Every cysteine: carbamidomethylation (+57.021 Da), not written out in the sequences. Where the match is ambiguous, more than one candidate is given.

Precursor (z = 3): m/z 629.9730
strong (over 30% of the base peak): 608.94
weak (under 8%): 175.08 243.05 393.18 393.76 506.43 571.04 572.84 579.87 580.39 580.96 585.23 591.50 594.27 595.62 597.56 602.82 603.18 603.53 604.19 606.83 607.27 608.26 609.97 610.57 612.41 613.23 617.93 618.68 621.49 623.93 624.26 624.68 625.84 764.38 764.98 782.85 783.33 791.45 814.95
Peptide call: NQTTEM(ox)RPERQPQTR
Certainty: 90%
Mods: oxidation on M6; Molecular formula: C74H126N28O28S; Precursor mass error: -2.4 ppm; Explained intensity: 5%; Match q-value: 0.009; Protein match: Cornulin (CRNN, Q9UBG3); Protein positions: 201-215; Observed mass: 1886.897 Da; Residues whose order the peaks leave open: N1-Q2, T3-R7, P8-R15
Fragment assignments: 243.05 (b2); 506.43 (y8++); 624.26 (p-H2O+++)

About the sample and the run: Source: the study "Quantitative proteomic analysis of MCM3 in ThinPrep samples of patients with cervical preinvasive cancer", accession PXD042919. Taxon: Homo sapiens. Sample conditions: material: cervical cytology cells (ThinPrep liquid-based sample); method: Orbitrap Fusion, DDA. Protease used: trypsin. Fragments were measured at unit resolution, so match them within 0.5 m/z.